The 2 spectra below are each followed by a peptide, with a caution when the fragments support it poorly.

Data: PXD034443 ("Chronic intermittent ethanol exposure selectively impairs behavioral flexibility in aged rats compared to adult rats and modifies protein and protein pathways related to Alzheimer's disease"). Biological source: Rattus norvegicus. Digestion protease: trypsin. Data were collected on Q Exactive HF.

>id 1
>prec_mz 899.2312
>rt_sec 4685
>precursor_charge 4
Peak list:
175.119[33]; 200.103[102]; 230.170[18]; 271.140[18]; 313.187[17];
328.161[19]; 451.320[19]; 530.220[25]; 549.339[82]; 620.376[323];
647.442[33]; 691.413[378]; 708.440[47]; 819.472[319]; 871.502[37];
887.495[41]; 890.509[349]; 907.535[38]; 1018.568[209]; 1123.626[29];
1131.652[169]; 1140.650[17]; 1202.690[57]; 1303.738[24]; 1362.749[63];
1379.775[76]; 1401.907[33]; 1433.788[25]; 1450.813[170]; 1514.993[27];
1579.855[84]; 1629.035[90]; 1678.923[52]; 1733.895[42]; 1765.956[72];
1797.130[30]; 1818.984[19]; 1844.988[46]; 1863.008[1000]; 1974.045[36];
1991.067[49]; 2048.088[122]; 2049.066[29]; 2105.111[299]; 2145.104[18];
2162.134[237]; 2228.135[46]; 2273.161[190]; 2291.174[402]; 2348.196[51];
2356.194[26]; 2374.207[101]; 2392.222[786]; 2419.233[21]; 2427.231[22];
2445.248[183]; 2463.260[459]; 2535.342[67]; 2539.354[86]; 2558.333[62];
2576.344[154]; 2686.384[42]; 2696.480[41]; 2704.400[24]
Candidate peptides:
- (+304.21)-MLAAQAQLATQ(+0.98)GGGQPSVEAPAAPRPTATQLTR, 65%
- (+304.21)-MLAAQAQLATQGGGQPSVEAPAAPRPTATQLTR isolated at M+1, 25%
- (+304.21)-MLAAQAQLATQGGGQ(+0.98)PSVEAPAAPRPTATQLTR, 5%
Fragment ions for the leading candidate: 1863.008 y18+ | 2392.222 y24+ | 2463.260 y25+ | 2291.174 y23+ | 691.413 b4+ | 890.509 b6+ | 620.376 b3+ | 819.472 b5+ | 2105.111 y21+ | 2162.134 y22+ | 1018.568 b7+ | 2273.161 y23-H2O+ | 2445.248 y25-H2O+ | 1450.813 y14+ | 1131.652 b8+ | 2576.344 y26+ | 2048.088 y20+ | 200.103 internal AQ | 2374.207 y24-H2O+ | 1579.855 y15+ | 549.339 b2+ | 1379.775 y13+ | 1765.956 y17+ | 1362.749 y13-NH3+ | 2558.333 y26-H2O+ | 1202.690 b9+ | 1678.923 y16+ | 1991.067 y19+ | 1844.988 y18-H2O+ | 2686.384 y27-H2O+ | 887.495 y8+ | 1974.045 y19-NH3+ | 175.119 y1+ | 1123.626 y10-NH3+ | 1433.788 y14-NH3+ | 2704.400 y27+ | 1303.738 b10+ | 328.161 internal QAQ | 271.140 internal AAQ | 2145.104 y22-NH3+ | 1140.650 y10+ | 313.187 internal AQL

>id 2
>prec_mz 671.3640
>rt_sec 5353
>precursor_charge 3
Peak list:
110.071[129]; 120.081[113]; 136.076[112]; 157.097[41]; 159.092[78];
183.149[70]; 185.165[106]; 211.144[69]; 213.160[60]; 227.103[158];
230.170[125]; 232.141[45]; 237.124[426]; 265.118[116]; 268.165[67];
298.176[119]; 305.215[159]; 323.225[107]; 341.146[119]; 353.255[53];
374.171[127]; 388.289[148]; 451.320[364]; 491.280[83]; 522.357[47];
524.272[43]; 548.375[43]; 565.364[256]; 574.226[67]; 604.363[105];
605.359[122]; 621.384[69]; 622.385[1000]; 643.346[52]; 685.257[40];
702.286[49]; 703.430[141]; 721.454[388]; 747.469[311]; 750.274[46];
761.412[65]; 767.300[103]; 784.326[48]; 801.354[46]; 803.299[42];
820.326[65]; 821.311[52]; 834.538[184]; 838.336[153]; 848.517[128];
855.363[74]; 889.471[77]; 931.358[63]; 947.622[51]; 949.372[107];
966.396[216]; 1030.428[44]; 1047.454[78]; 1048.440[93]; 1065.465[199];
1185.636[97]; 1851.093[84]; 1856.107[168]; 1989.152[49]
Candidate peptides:
- TYSWDNAQVLLVGNK(+304.21), 65%
- TYSWDNAQVILVGNK(+304.21), 35%
Fragment ions for the leading candidate: 622.385 y3+ | 237.124 a2+ | 721.454 y4+ | 451.320 y1+ | 565.364 y2+ | 966.396 b8+ | 1065.465 b9+ | 834.538 y5+ | 305.215 tag ion | 838.336 b7+ | 605.359 y3-NH3+ | 265.118 b2+ | 136.076 imm(Y) | 949.372 b8-NH3+ | 185.165 internal VL-CO | 767.300 b6+ | 1048.440 b9-NH3+ | 1047.454 b9-H2O+ | 159.092 imm(W) | 820.326 b7-H2O+ | 213.160 internal VL | 821.311 b7-NH3+ | 947.622 y6+ | 750.274 b6-NH3+ | 157.097 internal VG